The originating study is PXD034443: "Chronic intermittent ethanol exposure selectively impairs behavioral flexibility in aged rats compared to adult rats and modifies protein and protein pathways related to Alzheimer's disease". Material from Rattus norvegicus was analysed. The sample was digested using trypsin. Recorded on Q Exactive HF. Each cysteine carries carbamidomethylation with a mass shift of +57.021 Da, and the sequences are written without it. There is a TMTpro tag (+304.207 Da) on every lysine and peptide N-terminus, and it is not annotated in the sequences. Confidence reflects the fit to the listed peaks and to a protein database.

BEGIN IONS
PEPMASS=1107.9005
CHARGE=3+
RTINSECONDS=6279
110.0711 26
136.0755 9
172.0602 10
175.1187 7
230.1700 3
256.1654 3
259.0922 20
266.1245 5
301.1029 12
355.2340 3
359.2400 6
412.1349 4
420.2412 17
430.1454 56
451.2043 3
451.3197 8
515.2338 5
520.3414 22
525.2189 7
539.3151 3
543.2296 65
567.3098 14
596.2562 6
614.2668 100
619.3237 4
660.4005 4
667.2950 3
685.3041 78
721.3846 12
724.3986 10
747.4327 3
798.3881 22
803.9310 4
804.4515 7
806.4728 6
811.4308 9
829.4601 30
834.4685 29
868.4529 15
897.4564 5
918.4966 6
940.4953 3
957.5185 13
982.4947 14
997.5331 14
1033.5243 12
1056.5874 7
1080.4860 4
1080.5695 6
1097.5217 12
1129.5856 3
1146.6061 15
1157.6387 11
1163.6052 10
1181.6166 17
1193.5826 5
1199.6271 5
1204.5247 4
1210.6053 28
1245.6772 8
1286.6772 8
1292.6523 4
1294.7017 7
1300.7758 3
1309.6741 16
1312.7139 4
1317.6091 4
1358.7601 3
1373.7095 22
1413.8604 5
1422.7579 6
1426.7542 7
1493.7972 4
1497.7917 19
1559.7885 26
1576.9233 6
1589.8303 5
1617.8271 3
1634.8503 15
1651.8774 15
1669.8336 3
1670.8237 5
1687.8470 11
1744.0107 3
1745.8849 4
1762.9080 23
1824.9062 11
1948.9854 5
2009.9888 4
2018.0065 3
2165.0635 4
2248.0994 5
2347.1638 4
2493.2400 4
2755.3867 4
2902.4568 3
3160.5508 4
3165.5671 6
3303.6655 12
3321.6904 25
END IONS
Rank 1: DFPGIYTTINAHQWSETVQPIMEALR
Confidence: 99%
Other candidates: nothing close
Modifications: only the fixed ones; Molecular formula: C144[13C]7H230N36[15N]2O44S; Calculated monoisotopic mass: 3320.6824 Da; Precursor error: -0.8 ppm; Matched intensity: 40%
Fragment ions: {"y1": 175.12, "y3": 359.24, "y5": 619.32, "y7": 829.46, "y8": 957.52, "y9": 1056.59, "y10": 1157.64, "y11": 1286.68, "y12": 1373.71, "y13": 1559.79, "y14": 1687.85, "y15": 1824.91, "y17": 2009.99, "y24": 2755.39, "y25": 2902.46, "b1": 420.24, "b2": 567.31, "b4": 721.38, "b5": 834.47, "b6": 997.53, "b8": 1199.63, "b9": 1312.71, "b10": 1426.75, "b11": 1497.79, "b12": 1634.85, "b13": 1762.91, "b14": 1948.99, "b16": 2165.06, "b19": 2493.24, "y8-NH3": 940.50, "y14-H2O": 1669.83, "y14-NH3": 1670.82, "y22-NH3^2": 1292.65, "b7-H2O": 1080.57, "b8-H2O": 1181.62, "b9-H2O": 1294.70, "b12-NH3": 1617.83, "b13-NH3": 1745.88, "b15-H2O": 2018.01, "b17-H2O": 2248.10, "b18-H2O": 2347.16, "a2": 539.32, "a5": 806.47, "parent": 3321.69, "int(NAHQ)": 451.20, "H immonium": 110.07, "Y immonium": 136.08}